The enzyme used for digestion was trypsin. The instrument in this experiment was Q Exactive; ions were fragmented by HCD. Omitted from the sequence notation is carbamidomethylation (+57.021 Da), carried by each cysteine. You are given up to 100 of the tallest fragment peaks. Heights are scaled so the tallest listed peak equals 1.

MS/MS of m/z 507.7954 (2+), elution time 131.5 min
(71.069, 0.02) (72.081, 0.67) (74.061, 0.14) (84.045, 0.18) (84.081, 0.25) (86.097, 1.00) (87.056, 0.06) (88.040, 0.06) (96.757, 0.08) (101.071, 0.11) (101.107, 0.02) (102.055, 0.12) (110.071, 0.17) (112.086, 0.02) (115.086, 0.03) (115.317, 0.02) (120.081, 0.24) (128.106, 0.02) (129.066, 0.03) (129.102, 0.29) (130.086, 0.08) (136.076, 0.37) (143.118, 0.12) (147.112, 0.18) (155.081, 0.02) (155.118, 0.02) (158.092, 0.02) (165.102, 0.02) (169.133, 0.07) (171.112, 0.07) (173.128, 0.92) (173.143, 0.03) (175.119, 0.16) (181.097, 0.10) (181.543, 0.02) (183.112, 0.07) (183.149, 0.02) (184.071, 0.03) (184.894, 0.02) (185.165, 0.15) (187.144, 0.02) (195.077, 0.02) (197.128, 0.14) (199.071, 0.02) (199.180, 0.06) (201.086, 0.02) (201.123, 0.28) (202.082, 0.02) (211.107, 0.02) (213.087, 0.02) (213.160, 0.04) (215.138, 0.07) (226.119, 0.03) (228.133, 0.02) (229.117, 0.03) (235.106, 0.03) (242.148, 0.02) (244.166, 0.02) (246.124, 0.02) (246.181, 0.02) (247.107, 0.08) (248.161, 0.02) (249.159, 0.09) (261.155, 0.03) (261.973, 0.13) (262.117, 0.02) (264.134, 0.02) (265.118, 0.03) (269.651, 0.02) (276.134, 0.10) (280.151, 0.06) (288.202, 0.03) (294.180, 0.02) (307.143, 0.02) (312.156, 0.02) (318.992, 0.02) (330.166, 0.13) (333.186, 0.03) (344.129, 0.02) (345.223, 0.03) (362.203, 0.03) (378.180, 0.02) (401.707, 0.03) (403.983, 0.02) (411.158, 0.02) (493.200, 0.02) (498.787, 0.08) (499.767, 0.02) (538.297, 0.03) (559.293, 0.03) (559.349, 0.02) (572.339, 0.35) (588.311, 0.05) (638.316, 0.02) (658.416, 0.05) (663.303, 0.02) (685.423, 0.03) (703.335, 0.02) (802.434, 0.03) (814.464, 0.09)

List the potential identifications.
TVEIPLTNK
Reliability: 0.99

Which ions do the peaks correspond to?
V immonium = 72.08, a1 = 74.06, E-H2O immonium = 84.05, K-NH3 immonium = 84.08, L/I immonium = 86.10, N immonium = 87.06, K immonium = 101.11, E immonium = 102.06, y1-H2O = 129.10, y1-NH3 = 130.09, y1 = 147.11, a2 = 173.13, b2-H2O = 183.11, int(LT-CO) = 187.14, int(LT-H2O) = 197.13, b2 = 201.12, int(VE-H2O) = 211.11, int(LT) = 215.14, int(VE) = 229.12, y2 = 261.16, b3-H2O = 312.16, b3 = 330.17, y3 = 362.20, parent-H2O^2 = 498.79, y5 = 572.34, y6 = 685.42, y7 = 814.46